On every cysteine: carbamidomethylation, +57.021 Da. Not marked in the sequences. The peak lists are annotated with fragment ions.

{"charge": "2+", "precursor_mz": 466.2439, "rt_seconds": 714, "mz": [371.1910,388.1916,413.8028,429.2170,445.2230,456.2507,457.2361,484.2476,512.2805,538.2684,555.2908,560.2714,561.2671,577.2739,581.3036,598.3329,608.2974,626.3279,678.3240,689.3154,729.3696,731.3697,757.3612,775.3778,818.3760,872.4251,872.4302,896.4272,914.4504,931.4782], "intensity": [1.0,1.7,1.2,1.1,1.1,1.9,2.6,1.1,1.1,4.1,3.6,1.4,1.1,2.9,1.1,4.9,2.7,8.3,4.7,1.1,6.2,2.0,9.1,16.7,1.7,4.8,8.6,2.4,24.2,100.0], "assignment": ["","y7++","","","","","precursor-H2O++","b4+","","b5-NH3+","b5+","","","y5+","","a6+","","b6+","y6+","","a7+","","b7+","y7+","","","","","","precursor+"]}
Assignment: RPTEAAMR, confident, 99%
Formula: C37H66N14O12S | Calculated mass: 930.4705 Da | Matched intensity: 74% | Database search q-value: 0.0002 | Source protein: Protein tyrosine phosphatase (CCNA_03050, A0A0H3CC46) | Position in protein: 202-209 | Organism: Caulobacter vibrioides | Observed mass: 930.473 Da | Stretches of unproven order: none

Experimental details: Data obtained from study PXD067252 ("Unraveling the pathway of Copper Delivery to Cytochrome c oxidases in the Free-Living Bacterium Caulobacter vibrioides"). The sample is from Caulobacter vibrioides NA1000. The protein sample was treated with trypsin for digestion. The mass spectrometer used for acquisition was timsTOF Pro.